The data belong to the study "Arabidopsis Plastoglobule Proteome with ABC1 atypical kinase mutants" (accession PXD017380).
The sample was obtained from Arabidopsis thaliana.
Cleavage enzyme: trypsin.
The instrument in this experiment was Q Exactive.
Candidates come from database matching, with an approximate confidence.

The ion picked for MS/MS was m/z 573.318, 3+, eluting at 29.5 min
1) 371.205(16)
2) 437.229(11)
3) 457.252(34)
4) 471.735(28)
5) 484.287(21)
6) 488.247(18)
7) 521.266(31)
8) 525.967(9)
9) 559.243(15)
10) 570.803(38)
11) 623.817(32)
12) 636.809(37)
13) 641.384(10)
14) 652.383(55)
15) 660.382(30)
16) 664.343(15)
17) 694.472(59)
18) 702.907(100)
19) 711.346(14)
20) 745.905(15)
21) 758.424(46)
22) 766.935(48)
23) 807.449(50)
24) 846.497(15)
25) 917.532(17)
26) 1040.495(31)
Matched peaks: 694.472 (y6), 652.383 (y11^2+), 702.907 (y12^2+ +T), 766.935 (y13^2+ +Q), 758.424 (y13-NH3^2+)
Top candidate: NAQTSQLSH(cam)PLPVLR (long shot, 35%)
Measured neutral mass: 1716.932 Da